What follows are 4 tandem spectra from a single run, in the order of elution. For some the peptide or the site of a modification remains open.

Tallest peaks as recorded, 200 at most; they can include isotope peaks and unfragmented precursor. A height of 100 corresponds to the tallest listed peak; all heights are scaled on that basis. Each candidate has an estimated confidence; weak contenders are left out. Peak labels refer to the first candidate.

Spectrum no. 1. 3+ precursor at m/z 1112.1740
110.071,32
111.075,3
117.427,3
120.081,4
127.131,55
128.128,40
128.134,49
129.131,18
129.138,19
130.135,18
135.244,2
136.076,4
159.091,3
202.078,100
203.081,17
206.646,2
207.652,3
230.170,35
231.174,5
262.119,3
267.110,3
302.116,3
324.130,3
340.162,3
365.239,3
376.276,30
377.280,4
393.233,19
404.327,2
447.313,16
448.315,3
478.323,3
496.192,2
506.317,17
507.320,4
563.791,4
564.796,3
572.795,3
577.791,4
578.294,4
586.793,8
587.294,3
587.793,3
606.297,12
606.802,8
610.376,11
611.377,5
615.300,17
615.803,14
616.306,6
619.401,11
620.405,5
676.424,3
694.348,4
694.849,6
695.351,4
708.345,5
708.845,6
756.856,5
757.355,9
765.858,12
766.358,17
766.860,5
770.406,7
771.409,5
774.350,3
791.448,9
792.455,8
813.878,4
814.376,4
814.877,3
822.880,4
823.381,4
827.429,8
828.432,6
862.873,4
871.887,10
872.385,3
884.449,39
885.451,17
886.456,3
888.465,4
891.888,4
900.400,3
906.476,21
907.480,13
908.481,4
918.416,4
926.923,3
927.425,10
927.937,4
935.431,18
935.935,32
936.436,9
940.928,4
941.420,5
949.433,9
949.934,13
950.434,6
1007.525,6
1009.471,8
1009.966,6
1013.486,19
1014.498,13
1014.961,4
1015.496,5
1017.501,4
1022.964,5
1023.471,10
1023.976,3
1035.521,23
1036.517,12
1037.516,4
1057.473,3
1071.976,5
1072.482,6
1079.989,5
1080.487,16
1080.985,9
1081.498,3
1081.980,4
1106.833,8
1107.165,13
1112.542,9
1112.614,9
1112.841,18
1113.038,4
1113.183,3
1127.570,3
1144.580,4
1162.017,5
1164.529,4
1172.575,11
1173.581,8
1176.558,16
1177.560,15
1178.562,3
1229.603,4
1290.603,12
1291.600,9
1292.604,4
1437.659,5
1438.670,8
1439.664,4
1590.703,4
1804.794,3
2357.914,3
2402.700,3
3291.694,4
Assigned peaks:
| m/z | ion |
|---|---|
| 110.071 | imm(H) |
| 111.075 | imm(H) isotope |
| 120.081 | imm(F) |
| 127.131 | reporter ion |
| 128.128 | reporter ion |
| 128.134 | reporter ion |
| 129.131 | reporter ion |
| 129.138 | reporter ion |
| 130.135 | reporter ion |
| 136.076 | imm(Y) |
| 159.091 | imm(W) |
| 230.170 | whole tag |
| 231.174 | whole tag isotope |
| 262.119 | internal-FN |
| 267.110 | internal-EH |
| 302.116 | internal-WD |
| 324.130 | internal-EHG |
| 365.239 | a1 |
| 376.276 | y1 |
| 377.280 | y1 isotope |
| 393.233 | b1 |
| 447.313 | y2 |
| 448.315 | y2 isotope |
| 478.323 | a2 |
| 496.192 | internal-HGWD |
| 506.317 | b2 |
| 507.320 | b2 isotope |
| 577.791 | b8-H2O 2+ |
| 578.294 | b8-H2O 2+ isotope |
| 586.793 | b8 2+ |
| 587.294 | b8 2+ isotope |
| 587.793 | b8 2+ 2nd isotope |
| 606.297 | b9-H2O 2+ |
| 606.802 | b9-H2O 2+ isotope |
| 610.376 | y3 |
| 611.377 | y3 isotope |
| 615.300 | b9 2+ |
| 615.803 | b9 2+ isotope |
| 616.306 | b9 2+ 2nd isotope |
| 619.401 | b3 |
| 620.405 | b3 isotope |
| 676.424 | b4 |
| 708.345 | b10 2+ |
| 708.845 | b10 2+ isotope |
| 756.856 | b11-H2O 2+ |
| 757.355 | b11-H2O 2+ isotope |
| 765.858 | b11 2+ |
| 766.358 | b11 2+ isotope |
| 766.860 | b11 2+ 2nd isotope |
| 770.406 | y4 |
| 771.409 | y4 isotope |
| 791.448 | b5 |
| 792.455 | b5 isotope |
| 813.878 | b12-H2O 2+ |
| 814.376 | b12-H2O 2+ isotope |
| 814.877 | b12-H2O 2+ 2nd isotope |
| 822.880 | b12 2+ |
| 823.381 | b12 2+ isotope |
| 827.429 | y5 |
| 828.432 | y5 isotope |
| 862.873 | b13-NH3 2+ |
| 884.449 | y6 |
| 885.451 | y6 isotope |
| 886.456 | y6 2nd isotope |
| 888.465 | b6-H2O |
| 906.476 | b6 |
| 907.480 | b6 isotope |
| 908.481 | b6 2nd isotope |
| 940.928 | b15-NH3 2+ |
| 949.433 | b15 2+ |
| 949.934 | b15 2+ isotope |
| 950.434 | b15 2+ 2nd isotope |
| 1007.525 | a7 |
| 1013.486 | y7 |
| 1014.498 | y7 isotope |
| 1015.496 | y7 2nd isotope |
| 1017.501 | b7-H2O |
| 1022.964 | b16 2+ |
| 1023.471 | b16 2+ isotope |
| 1023.976 | b16 2+ 2nd isotope |
| 1035.521 | b7 |
| 1036.517 | b7 isotope |
| 1037.516 | b7 2nd isotope |
| 1079.989 | b17 2+ |
| 1144.580 | a8 |
| 1172.575 | b8 |
| 1173.581 | b8 isotope |
| 1176.558 | y8 |
| 1177.560 | y8 isotope |
| 1178.562 | y8 2nd isotope |
| 1229.603 | b9 |
| 1290.603 | y9 |
| 1291.600 | y9 isotope |
| 1292.604 | y9 2nd isotope |
| 1437.659 | y10 |
| 1438.670 | y10 isotope |
| 1439.664 | y10 2nd isotope |
Possible identities:
1. [TMT6plex]-YLIGDDEHGWDNN[Ammonia-loss]GVFNYEGGC[Carbamidomethyl]YAK[TMT6plex], 0.65
2. [TMT6plex]-YLIGDDEHGWDN[Ammonia-loss]NGVFNYEGGC[Carbamidomethyl]YAK[TMT6plex], 0.05
Precursor neutral mass: 3333.500 Da

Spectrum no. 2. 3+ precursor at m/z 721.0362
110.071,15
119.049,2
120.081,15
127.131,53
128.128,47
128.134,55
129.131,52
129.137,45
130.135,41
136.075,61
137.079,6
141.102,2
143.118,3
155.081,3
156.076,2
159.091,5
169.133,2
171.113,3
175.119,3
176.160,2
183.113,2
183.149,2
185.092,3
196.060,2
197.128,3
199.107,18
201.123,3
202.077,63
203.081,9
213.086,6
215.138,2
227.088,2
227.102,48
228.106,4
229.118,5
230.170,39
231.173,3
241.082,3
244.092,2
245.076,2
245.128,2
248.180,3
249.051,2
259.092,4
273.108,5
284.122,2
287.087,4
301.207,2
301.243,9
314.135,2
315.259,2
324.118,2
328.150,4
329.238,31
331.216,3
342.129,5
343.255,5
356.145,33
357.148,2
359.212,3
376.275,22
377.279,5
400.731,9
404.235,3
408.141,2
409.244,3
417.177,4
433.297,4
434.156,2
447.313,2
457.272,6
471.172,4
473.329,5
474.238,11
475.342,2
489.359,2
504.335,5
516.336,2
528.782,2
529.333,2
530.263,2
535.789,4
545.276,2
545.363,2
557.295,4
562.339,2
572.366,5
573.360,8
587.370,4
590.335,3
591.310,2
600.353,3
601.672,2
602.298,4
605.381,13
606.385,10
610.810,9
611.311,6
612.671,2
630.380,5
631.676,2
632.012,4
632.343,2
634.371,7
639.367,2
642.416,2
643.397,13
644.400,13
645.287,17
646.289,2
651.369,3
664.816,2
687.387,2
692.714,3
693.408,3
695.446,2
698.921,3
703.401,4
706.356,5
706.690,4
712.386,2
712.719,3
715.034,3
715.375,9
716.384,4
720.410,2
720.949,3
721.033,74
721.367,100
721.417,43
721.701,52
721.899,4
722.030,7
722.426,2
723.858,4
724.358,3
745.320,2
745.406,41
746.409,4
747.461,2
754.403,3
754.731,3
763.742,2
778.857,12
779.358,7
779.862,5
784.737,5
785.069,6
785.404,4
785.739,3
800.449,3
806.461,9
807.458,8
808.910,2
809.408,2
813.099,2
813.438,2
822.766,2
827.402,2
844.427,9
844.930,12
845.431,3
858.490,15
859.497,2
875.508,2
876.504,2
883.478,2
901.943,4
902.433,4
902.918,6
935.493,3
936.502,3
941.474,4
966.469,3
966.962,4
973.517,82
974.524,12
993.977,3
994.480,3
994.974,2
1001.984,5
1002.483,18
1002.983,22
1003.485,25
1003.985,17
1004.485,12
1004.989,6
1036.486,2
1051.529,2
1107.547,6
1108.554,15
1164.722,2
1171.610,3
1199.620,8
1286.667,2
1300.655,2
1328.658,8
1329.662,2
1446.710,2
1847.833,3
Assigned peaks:
| m/z | ion |
|---|---|
| 127.131 | reporter ion |
| 128.128 | reporter ion |
| 128.134 | reporter ion |
| 129.131 | reporter ion |
| 129.137 | reporter ion |
| 130.135 | reporter ion |
| 136.075 | imm(Y) |
| 137.079 | imm(Y) isotope |
| 230.170 | whole tag |
| 231.173 | whole tag isotope |
| 331.216 | a1 |
| 359.212 | b1 |
| 376.275 | y1 |
| 377.279 | y1 isotope |
| 447.313 | y2 |
| 474.238 | b2 |
| 504.335 | y3 |
| 545.276 | b3 |
| 587.370 | y4-H2O |
| 602.298 | b4 |
| 605.381 | y4 |
| 606.385 | y4 isotope |
| 610.810 | y9 2+ |
| 611.311 | y9 2+ isotope |
| 687.387 | a5 |
| 715.034 | precursor-H2O 3+ |
| 715.375 | b5 |
| 716.384 | b5 isotope |
| 721.033 | precursor 3+ |
| 721.367 | precursor 3+ isotope |
| 721.701 | precursor 3+ 2nd isotope |
| 722.030 | precursor 3+ 3rd isotope |
| 723.858 | y11 2+ |
| 724.358 | y11 2+ isotope |
| 808.910 | y13 2+ |
| 809.408 | y13 2+ isotope |
| 844.427 | y14 2+ |
| 844.930 | y14 2+ isotope |
| 845.431 | y14 2+ 2nd isotope |
| 901.943 | y15 2+ |
| 941.474 | b7 |
| 1036.486 | y7 |
| 1446.710 | y11 |
Possible identities:
1. [TMT6plex]-EDAGLPEALMYDTGAK[TMT6plex] with a sodium ion in place of a proton (+21.982 Da) (unlocalised), 0.35
Precursor neutral mass: 2160.087 Da

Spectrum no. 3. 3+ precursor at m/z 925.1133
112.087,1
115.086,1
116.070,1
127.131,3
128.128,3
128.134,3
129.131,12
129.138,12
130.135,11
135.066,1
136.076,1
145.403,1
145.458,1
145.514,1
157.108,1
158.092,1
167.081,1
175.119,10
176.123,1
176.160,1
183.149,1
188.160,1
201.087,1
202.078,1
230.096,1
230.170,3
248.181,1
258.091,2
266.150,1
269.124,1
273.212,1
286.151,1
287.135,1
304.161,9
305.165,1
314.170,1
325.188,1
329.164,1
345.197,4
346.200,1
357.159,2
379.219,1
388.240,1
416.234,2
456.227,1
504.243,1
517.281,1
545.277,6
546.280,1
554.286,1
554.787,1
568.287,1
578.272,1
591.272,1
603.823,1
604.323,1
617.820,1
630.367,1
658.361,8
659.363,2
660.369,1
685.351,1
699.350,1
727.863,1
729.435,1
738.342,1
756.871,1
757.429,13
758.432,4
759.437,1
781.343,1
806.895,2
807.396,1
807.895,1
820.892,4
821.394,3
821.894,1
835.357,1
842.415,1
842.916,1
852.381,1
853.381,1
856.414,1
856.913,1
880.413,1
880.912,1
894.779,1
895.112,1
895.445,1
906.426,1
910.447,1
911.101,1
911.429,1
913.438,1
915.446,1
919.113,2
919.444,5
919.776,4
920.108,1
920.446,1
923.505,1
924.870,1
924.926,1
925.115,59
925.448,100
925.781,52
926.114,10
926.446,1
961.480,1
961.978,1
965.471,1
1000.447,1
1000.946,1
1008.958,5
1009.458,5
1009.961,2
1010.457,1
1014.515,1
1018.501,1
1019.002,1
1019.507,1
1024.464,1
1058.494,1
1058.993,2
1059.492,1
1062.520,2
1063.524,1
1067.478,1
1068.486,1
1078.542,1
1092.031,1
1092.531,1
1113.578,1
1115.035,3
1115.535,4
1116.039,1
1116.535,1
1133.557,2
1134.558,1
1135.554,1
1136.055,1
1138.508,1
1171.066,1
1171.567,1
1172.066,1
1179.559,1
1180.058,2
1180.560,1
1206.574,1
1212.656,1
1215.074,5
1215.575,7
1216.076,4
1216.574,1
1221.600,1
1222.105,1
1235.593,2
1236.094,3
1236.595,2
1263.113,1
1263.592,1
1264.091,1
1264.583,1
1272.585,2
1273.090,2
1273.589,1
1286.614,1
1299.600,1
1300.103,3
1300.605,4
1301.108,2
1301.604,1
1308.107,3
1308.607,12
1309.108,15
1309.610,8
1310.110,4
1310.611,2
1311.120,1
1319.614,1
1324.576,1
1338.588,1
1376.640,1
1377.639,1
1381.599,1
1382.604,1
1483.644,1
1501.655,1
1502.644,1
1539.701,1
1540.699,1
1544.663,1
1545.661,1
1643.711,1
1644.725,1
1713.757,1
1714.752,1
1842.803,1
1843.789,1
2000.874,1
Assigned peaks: nothing assigned
Possible identities: unidentified
Precursor neutral mass: 2772.318 Da

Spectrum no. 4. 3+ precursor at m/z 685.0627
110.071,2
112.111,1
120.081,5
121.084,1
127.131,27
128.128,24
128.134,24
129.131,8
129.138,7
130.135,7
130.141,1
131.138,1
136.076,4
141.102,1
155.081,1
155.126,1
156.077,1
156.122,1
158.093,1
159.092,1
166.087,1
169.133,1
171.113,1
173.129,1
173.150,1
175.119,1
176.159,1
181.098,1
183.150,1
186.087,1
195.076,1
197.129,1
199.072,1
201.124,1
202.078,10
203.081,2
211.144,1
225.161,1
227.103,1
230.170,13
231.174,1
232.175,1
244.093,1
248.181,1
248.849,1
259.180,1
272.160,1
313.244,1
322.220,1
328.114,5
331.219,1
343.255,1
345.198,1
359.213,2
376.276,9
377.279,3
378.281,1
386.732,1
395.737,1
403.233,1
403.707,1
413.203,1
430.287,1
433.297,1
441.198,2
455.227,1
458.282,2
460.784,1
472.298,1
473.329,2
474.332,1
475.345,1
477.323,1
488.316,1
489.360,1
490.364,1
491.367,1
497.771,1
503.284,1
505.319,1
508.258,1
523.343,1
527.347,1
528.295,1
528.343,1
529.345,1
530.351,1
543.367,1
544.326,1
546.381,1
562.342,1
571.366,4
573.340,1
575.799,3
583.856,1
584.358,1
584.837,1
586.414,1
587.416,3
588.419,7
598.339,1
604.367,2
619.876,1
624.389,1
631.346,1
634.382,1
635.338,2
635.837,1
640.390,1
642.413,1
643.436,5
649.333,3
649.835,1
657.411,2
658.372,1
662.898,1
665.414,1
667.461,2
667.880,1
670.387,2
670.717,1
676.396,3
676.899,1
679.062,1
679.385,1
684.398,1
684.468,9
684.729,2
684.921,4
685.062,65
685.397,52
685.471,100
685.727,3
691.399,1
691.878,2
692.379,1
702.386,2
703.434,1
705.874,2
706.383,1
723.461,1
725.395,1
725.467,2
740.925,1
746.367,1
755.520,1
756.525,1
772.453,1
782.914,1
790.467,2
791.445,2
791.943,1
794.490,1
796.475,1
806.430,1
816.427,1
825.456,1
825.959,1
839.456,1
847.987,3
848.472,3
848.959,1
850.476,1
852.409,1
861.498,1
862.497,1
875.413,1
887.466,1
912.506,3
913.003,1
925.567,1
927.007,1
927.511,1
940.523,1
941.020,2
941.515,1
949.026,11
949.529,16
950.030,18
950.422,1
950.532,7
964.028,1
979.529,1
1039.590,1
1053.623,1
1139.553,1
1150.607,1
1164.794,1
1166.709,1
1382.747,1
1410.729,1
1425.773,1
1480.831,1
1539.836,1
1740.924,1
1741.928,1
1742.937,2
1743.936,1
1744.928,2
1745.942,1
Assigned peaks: nothing assigned
Possible identities: not identified
Precursor neutral mass: 2052.166 Da

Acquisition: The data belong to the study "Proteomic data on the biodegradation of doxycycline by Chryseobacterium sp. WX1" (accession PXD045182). Sample organism: Chryseobacterium sp. P567. Conditions of this sample: strain: WX1; material: cells; time: 24 h; medium: doxycycline degradation medium. The peptides come from proteins digested with trypsin. The spectra come from Orbitrap Exploris 480, and fragmentation was by HCD.